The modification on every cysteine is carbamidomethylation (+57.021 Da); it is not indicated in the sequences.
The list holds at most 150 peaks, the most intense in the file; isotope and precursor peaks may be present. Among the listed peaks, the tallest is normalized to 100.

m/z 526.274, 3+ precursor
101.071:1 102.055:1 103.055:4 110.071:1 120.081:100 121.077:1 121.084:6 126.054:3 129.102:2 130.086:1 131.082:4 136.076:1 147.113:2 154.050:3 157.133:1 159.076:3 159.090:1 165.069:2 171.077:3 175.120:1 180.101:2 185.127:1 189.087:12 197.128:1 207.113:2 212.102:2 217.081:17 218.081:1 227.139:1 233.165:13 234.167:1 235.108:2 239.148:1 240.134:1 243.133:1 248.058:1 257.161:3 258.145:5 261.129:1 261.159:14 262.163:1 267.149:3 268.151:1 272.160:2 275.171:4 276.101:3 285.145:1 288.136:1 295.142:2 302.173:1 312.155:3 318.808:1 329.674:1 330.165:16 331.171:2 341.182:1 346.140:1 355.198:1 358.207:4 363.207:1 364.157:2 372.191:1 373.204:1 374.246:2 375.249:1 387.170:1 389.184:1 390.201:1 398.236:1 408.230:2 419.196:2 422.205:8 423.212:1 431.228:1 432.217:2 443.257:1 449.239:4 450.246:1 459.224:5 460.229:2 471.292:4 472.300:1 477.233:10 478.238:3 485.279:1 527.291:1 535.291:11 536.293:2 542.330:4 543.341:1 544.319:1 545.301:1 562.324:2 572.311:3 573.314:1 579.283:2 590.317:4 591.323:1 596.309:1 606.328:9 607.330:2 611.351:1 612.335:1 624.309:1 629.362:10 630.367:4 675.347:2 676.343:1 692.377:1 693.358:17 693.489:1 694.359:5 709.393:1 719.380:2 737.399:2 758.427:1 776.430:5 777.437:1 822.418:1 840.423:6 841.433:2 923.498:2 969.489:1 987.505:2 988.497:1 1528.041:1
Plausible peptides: {"SELFIFFSALM[Oxidation]QK": 0.99}
PTMs: oxidation on M11
Chemical formula: C75H113N15O20S
Explained intensity: 85%
From protein: Cytochrome P450 2J5 (Cyp2j5, O54749)
Position in protein: 455-467
Measured neutral mass: 1575.800 Da
Order taken from the database: S1-E2
Fragment matches: 101.071 = Imm-Q, 102.055 = Imm-E, 120.081 = Imm-F, 121.084 = Imm-F isotope, 129.102 = y1-18, 130.086 = y1-17, 131.082 = int SA-28, 147.113 = y1, 157.133 = int AL-28, 159.076 = int SA, 185.127 = int AL, 189.087 = a2, 207.113 = int FS-28, 217.081 = b2, 218.081 = b2 isotope, 233.165 = int LF-28, 234.167 = int LF-28 isotope, 235.108 = int FS, 243.133 = int EL, 257.161 = y2-18, 258.145 = y2-17, 261.159 = int LF, 262.163 = int LF isotope, 267.149 = int FF-28, 268.151 = int FF-28 isotope, 272.160 = int SAL, 275.171 = y2, 276.101 = int M[Oxidation]Q, 295.142 = int FF, 302.173 = a3, 312.155 = b3-18, 330.165 = b3, 331.171 = b3 isotope, 358.207 = y3-64, 372.191 = int ELF-18, 374.246 = int LFI, 375.249 = int LFI isotope, 389.184 = int LM[Oxidation]Q, 390.201 = int ELF, 408.230 = int FIF, 419.196 = int SALM[Oxidation], 422.205 = y3, 423.212 = y3 isotope, 449.239 = a4, 450.246 = a4 isotope, 459.224 = b4-18, 460.229 = b4-18 isotope, 471.292 = y4-64, 472.300 = y4-64 isotope, 477.233 = b4, 478.238 = b4 isotope, 535.291 = y4, 536.293 = y4 isotope, 542.330 = y5-64, 562.324 = a5, 572.311 = b5-18, 573.314 = b5-18 isotope, 590.317 = b5, 591.323 = b5 isotope, 606.328 = y5, 607.330 = y5 isotope, 629.362 = y6-64, 630.367 = y6-64 isotope, 675.347 = y6-18, 693.358 = y6, 694.359 = y6 isotope, 719.380 = b6-18, 776.430 = y7-64, 777.437 = y7-64 isotope, 822.418 = y7-18, 840.423 = y7, 841.433 = y7 isotope, 923.498 = y8-64, 969.489 = y8-18, 987.505 = y8

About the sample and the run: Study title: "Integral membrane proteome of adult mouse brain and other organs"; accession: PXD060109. Sampled organism(s): Mus musculus. Recorded for this sample: genotype: wild type; material: kidney; extract: integral membrane fraction (carbonate-extracted); time: adult. The digest was prepared with trypsin.